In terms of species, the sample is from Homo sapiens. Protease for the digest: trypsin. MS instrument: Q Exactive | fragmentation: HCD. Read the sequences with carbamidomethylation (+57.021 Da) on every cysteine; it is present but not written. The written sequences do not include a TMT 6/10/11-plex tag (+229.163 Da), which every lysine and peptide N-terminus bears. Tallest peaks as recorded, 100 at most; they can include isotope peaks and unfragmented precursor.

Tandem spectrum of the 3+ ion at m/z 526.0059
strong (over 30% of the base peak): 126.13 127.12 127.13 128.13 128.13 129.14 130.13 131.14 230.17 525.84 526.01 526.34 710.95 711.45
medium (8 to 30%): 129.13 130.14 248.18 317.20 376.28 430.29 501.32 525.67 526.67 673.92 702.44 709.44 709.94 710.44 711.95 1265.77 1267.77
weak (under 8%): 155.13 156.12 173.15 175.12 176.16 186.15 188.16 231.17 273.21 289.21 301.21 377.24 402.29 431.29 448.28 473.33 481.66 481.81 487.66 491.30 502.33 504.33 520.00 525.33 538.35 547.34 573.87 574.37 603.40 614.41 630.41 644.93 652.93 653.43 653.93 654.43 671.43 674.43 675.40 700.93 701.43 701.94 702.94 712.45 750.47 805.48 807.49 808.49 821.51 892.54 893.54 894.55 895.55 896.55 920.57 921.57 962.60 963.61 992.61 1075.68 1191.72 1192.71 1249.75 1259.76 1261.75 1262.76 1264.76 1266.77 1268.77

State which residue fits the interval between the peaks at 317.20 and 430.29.
The distance between the peaks is 113.09, which fits the residue mass of leucine or isoleucine (L/I), 113.08.

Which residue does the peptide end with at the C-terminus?
Aspartate, symbol D.

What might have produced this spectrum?
SLALGGKKD - confident, 99%

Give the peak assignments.
126.13 = tag reporter, 127.12 = tag reporter, 127.13 = tag reporter, 128.13 = tag reporter, 128.13 = tag reporter, 129.13 = tag reporter, 129.14 = tag reporter, 130.13 = tag reporter, 130.14 = tag reporter, 131.14 = tag reporter, 230.17 = intact tag, 231.17 = intact tag M+1, 289.21 = a1, 317.20 = b1, 402.29 = a2, 430.29 = b2, 431.29 = b2 M+1, 473.33 = a3, 481.81 = y5 2+, 491.30 = y2, 501.32 = b3, 502.33 = b3 M+1, 520.00 = precursor-H2O 3+, 526.01 = precursor 3+, 526.34 = precursor 3+ M+1, 526.67 = precursor 3+ M+2, 538.35 = y6 2+, 573.87 = y7 2+, 574.37 = y7 2+ M+1, 614.41 = b4, 630.41 = y8 2+, 671.43 = b5, 962.60 = y5, 963.61 = y5 M+1, 1075.68 = y6